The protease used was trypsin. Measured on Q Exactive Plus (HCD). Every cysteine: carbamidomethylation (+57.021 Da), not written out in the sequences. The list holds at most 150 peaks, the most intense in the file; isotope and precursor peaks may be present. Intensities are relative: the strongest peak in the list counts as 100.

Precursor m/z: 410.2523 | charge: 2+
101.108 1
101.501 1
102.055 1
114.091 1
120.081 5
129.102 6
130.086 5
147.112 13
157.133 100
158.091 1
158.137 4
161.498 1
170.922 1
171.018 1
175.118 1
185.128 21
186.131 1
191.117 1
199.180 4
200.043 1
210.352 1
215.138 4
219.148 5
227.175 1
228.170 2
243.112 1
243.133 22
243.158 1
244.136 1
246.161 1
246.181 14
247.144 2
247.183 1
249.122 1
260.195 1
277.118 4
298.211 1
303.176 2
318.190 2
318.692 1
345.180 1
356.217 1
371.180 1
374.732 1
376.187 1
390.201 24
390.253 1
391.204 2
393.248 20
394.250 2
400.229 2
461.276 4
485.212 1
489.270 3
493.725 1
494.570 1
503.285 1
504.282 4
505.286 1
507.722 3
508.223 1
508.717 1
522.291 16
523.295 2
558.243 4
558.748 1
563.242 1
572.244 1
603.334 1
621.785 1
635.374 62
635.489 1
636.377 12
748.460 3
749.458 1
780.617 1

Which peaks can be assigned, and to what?
mz,ion
147.11,y1
246.18,y2
393.25,y3
522.29,y4
635.37,y5
318.19,y5++
748.46,y6
374.73,y6++
185.13,b2
298.21,b3
129.10,y1-H2O
130.09,y1-NH3
228.17,y2-H2O
504.28,y4-H2O
157.13,a2
199.18,int. II-CO
215.14,int. IE-CO
219.15,int. FV-CO
227.18,int. II
243.13,int. IE
247.14,int. FV
249.12,int. EF-CO
277.12,int. EF
356.22,int. IIE
376.19,int. EFV
390.20,int. IEF
489.27,int. IEFV
503.29,int. IIEF
101.11,K immonium
102.06,E immonium
120.08,F immonium
158.14,a2 M+1
186.13,b2 M+1
244.14,int. IE M+1
247.18,y2 M+1
318.69,y5++ M+1
391.20,int. IEF M+1
394.25,y3 M+1
505.29,y4-H2O M+1
523.30,y4 M+1
636.38,y5 M+1
749.46,y6 M+1

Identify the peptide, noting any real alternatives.
AIIEFVK - 0.99

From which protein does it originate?
Eukaryotic translation initiation factor 3 subunit M (AXG93_4123s1330, A0A176WJM5), residues 280 to 286; the same sequence is also encoded elsewhere (other genes: 1).